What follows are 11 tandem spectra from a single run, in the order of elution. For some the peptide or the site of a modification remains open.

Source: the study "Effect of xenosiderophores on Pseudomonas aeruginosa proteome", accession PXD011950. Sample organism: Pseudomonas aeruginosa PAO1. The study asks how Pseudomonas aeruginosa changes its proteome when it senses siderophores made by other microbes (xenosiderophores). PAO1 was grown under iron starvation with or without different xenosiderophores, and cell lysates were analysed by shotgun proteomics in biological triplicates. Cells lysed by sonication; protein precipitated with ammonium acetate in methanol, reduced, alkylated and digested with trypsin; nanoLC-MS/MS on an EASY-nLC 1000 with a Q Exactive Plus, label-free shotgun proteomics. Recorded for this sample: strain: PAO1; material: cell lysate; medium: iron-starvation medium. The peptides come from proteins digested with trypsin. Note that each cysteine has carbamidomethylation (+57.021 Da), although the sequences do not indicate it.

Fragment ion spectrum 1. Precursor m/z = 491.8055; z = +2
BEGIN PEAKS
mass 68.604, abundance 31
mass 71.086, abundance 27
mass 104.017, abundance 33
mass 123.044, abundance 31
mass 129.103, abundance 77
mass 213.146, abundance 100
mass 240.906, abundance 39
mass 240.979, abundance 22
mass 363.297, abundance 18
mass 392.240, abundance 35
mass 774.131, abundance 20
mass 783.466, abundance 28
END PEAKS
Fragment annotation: 129.103 y1-H2O, 392.240 y8²⁺, 783.466 y8
Top hit: KAPIGQALGK
Est. probability: 0.60
Neutral mass: 981.596 Da

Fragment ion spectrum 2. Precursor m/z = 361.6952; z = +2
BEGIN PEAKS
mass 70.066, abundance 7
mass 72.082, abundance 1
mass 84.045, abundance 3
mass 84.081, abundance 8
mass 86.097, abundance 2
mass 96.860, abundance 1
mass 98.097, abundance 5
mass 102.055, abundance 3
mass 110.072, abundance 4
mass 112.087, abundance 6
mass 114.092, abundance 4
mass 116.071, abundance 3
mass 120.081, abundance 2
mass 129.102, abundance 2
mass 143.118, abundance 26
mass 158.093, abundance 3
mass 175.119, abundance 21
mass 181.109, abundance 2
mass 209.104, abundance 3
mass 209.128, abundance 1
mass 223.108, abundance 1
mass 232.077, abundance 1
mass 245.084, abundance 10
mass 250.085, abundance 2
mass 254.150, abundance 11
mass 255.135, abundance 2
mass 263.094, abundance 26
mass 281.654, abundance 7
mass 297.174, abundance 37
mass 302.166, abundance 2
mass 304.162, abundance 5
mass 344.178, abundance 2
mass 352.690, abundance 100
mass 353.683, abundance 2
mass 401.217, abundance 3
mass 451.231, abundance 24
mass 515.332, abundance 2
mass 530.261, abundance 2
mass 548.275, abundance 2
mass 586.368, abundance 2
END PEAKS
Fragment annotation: none
Top hit: no reliable match
Neutral mass: 721.376 Da

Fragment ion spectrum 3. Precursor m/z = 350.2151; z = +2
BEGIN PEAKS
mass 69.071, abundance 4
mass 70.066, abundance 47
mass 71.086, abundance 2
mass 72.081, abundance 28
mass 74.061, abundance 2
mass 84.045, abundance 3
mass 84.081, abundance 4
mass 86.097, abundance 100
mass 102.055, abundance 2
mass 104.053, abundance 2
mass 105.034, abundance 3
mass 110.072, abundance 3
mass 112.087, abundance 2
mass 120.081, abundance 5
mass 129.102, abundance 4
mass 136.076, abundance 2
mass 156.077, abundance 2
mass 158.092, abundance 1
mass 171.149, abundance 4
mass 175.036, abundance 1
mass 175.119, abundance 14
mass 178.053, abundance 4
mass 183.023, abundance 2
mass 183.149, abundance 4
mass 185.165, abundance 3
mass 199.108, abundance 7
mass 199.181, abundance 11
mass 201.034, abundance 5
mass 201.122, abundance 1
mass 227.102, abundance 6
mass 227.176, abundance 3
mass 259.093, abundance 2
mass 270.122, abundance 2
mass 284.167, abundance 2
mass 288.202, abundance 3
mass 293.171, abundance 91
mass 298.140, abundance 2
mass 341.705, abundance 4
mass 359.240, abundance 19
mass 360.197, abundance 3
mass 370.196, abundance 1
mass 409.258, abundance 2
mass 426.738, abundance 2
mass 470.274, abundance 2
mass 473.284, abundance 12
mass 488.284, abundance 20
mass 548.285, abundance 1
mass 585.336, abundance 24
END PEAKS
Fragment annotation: none
Top hit: unknown
Neutral mass: 698.416 Da

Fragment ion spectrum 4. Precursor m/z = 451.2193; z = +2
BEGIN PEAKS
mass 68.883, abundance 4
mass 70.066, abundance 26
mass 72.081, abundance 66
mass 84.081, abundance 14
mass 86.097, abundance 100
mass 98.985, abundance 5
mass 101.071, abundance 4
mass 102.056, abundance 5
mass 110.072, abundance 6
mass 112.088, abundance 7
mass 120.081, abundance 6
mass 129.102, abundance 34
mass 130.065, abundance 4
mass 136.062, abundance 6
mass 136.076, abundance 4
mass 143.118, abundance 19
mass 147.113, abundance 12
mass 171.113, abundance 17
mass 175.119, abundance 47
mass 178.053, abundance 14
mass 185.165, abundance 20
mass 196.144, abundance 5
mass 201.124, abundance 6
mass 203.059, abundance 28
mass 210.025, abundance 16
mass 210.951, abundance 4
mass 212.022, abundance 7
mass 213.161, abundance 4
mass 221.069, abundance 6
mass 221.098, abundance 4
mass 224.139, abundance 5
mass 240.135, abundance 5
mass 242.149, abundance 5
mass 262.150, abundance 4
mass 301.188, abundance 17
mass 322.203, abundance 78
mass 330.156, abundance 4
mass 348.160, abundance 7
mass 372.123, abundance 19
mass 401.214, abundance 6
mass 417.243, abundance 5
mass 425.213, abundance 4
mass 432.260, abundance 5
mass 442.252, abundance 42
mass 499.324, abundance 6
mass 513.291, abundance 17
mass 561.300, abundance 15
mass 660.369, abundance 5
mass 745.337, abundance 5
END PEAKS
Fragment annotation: none
Top hit: unknown
Neutral mass: 900.424 Da

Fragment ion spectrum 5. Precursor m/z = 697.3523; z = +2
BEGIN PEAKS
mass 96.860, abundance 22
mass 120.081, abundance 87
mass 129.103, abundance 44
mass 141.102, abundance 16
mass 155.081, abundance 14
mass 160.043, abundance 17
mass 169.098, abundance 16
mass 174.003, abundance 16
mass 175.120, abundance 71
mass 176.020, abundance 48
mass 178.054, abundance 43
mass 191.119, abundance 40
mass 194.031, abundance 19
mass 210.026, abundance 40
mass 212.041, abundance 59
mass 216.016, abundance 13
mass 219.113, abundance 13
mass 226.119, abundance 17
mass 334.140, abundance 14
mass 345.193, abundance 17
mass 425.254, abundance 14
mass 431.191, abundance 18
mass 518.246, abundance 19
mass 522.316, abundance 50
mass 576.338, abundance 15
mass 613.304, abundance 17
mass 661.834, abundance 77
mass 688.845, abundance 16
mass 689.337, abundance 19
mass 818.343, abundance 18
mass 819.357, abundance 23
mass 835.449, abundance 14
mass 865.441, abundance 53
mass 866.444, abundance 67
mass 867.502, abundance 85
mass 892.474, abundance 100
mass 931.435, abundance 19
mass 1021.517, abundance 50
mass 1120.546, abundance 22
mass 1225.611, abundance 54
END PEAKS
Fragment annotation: none
Top hit: none found
Neutral mass: 1392.690 Da

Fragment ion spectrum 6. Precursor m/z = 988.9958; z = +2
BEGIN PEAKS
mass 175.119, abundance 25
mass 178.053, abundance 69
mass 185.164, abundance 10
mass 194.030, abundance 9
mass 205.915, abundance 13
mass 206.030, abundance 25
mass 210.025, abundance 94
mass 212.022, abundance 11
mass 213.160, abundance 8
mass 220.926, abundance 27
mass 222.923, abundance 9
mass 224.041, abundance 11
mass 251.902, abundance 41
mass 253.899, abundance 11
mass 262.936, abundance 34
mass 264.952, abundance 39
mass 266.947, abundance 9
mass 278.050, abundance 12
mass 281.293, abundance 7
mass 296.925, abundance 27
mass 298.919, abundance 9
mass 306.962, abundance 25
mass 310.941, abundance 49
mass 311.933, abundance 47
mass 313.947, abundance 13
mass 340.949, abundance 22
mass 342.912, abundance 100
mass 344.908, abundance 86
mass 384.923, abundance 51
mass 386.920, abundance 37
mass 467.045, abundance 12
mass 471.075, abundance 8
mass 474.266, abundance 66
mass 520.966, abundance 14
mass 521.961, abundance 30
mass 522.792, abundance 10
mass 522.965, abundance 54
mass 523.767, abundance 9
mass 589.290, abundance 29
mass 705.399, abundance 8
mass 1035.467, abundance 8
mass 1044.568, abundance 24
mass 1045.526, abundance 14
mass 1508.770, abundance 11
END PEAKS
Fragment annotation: none
Top hit: no confident match
Neutral mass: 1975.977 Da

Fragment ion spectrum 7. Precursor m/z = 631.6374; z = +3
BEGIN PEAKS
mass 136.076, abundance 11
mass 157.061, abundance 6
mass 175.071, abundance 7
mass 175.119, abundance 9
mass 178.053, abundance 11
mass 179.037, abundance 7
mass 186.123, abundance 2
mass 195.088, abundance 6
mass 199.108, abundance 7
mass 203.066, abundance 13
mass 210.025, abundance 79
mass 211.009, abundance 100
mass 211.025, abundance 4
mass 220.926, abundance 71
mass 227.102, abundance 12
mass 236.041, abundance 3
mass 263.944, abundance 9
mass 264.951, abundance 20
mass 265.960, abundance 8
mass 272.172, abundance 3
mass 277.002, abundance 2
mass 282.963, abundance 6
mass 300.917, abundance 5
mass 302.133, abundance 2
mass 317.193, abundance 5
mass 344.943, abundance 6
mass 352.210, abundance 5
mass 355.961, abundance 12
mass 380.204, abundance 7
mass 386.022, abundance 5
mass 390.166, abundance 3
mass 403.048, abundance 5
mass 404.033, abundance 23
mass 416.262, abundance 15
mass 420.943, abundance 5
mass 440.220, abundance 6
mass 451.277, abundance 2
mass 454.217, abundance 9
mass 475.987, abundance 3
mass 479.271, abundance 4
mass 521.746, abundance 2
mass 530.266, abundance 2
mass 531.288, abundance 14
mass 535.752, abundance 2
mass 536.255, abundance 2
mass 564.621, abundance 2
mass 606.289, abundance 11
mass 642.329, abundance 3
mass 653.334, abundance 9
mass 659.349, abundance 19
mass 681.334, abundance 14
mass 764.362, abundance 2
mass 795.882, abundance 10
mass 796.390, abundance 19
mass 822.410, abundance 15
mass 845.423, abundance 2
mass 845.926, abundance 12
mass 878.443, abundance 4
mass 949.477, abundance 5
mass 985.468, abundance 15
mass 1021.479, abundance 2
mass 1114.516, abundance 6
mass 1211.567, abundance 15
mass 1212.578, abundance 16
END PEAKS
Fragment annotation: none
Top hit: none found
Neutral mass: 1891.890 Da
Seems to contain ions of: SDVGKGHPEYYQDVAAR/3 at m/z 631.30, with 175.119 y1, 203.066 b2, 302.133 b3, 317.193 y3, 416.262 y4, 531.288 y5, 659.349 y6, 681.334 b7, 822.410 y7, 985.468 y8, 1114.516 y9, 1211.567 y10

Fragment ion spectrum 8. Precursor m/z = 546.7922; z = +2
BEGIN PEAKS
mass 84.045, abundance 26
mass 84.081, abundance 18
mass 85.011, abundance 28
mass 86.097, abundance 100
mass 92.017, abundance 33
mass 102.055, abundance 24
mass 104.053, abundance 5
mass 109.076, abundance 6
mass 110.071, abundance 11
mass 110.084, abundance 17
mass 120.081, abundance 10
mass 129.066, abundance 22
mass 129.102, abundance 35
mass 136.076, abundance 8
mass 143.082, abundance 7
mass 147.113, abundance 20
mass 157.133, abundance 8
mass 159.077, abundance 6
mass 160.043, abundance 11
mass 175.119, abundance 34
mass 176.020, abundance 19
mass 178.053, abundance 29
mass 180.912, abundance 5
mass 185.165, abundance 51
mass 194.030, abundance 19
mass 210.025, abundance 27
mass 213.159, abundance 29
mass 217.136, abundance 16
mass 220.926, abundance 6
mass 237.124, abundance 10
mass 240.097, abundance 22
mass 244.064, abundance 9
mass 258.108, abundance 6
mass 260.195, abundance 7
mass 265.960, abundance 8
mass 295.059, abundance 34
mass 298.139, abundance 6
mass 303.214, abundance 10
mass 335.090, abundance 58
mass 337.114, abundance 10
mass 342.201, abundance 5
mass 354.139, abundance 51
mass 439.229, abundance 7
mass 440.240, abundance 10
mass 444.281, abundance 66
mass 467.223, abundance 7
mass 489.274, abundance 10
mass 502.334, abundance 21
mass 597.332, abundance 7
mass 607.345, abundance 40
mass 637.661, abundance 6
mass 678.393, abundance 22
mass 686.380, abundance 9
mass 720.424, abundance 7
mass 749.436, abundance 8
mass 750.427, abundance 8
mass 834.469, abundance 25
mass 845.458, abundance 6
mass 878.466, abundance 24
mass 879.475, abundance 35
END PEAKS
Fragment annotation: none
Top hit: none found
Neutral mass: 1091.570 Da

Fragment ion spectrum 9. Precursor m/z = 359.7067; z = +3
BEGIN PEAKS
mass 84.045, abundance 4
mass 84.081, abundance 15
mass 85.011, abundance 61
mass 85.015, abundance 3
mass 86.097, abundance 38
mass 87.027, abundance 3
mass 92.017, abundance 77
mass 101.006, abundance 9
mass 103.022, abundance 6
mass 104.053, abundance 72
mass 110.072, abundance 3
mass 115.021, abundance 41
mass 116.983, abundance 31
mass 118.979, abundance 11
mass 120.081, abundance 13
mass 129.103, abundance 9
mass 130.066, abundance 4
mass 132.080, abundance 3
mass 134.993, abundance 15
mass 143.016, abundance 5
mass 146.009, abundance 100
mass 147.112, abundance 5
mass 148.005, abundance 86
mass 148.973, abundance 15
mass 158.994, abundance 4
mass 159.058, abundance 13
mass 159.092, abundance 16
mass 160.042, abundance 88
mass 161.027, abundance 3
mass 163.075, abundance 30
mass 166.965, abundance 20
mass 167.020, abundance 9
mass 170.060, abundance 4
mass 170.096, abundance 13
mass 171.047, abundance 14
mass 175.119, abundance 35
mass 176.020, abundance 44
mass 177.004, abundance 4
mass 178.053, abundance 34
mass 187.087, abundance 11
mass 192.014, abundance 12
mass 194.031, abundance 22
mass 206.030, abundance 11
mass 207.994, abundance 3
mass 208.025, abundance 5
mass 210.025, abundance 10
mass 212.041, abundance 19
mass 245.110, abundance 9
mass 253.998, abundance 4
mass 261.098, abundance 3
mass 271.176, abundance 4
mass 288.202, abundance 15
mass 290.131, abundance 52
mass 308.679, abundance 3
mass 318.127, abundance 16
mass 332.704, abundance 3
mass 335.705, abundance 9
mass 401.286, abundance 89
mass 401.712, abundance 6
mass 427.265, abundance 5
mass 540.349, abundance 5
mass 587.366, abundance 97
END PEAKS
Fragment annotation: none
Top hit: no reliable match
Neutral mass: 1076.098 Da

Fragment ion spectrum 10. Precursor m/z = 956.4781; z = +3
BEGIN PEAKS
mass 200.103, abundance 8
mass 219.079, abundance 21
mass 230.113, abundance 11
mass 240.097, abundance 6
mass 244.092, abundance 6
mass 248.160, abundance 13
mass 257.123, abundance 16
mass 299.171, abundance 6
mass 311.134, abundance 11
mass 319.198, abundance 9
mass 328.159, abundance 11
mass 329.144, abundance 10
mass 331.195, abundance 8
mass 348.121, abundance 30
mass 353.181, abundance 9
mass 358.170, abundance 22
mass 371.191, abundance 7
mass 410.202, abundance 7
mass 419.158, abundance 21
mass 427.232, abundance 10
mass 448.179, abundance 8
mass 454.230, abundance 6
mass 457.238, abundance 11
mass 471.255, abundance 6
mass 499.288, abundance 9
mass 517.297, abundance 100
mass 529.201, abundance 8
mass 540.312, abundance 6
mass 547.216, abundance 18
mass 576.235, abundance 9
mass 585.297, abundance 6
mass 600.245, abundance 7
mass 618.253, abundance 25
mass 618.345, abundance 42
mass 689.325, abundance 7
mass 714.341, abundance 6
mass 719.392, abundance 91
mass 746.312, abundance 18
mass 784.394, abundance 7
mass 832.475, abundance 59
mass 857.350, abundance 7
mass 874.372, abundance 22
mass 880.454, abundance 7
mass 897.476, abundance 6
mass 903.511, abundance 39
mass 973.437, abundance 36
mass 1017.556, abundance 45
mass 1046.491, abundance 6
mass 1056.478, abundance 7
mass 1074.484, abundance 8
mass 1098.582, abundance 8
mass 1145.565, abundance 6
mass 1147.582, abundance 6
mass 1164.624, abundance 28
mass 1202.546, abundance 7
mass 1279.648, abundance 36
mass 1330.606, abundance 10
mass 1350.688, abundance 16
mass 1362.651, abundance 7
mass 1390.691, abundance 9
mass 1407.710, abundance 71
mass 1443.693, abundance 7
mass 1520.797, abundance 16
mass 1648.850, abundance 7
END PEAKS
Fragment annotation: none
Top hit: no peptide assigned
Neutral mass: 2866.412 Da

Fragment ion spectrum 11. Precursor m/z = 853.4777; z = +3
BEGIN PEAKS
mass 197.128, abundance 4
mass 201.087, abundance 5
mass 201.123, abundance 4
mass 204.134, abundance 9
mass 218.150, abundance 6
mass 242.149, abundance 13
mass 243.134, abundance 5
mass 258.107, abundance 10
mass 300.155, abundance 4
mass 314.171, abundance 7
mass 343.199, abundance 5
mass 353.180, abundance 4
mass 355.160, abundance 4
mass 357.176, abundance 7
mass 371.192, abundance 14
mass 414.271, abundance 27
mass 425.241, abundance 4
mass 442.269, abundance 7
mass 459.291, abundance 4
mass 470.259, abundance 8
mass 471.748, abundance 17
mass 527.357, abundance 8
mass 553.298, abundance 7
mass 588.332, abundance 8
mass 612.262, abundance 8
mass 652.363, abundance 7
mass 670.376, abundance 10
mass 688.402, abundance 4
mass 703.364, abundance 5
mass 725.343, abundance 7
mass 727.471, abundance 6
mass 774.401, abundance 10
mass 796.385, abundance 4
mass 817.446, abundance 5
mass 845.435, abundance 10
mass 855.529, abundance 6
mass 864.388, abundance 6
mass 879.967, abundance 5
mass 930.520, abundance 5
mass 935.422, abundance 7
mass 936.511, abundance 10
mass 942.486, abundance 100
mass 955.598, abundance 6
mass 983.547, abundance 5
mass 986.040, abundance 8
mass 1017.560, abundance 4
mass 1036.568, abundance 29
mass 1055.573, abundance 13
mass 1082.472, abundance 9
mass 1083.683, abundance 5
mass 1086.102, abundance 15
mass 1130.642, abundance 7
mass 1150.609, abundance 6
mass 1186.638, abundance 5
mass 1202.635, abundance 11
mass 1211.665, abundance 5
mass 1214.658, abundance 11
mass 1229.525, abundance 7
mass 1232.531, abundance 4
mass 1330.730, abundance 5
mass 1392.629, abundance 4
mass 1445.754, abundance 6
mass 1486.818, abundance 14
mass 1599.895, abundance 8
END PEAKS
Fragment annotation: none
Top hit: not identified
Neutral mass: 2557.411 Da